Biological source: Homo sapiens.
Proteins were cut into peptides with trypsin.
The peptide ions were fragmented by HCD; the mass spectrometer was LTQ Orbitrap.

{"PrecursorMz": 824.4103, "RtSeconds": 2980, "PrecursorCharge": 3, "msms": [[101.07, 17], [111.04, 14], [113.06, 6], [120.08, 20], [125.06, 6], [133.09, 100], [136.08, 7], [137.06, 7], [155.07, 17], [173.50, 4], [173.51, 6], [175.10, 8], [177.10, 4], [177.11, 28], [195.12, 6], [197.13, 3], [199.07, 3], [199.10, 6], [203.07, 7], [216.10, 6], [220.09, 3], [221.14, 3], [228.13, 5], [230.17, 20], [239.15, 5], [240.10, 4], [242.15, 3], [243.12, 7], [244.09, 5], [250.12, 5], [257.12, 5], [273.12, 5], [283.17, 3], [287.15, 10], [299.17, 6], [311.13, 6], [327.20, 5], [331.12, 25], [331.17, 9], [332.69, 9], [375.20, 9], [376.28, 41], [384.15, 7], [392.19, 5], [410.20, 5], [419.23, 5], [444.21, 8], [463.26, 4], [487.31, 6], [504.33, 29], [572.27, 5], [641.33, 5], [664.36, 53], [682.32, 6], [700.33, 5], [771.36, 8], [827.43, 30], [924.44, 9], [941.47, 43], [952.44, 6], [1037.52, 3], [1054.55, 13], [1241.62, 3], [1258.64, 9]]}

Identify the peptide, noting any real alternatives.
- SDQLQQAVQSQGFINYC[Carbamidomethyl]QK[TMT6plex] | 99%

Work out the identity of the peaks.
imm Q: 101.07
imm F: 120.08
imm Y: 136.08
b2: 203.07
internal-QS: 216.10
internal-VQ: 228.13
whole tag: 230.17
internal-QL: 242.15
internal-DQ: 244.09
internal-QQ: 257.12
internal-SQG: 273.12
internal-QAV: 299.17
b3: 331.12
y3 2+: 332.69
internal-FIN: 375.20
y1: 376.28
b4: 444.21
y2-NH3: 487.31
y2: 504.33
b5: 572.27
y3: 664.36
b6-H2O: 682.32
b6: 700.33
b7: 771.36
y4: 827.43
y5-NH3: 924.44
y5: 941.47
y6-NH3: 1037.52
y6: 1054.55
y8-NH3: 1241.62
y8: 1258.64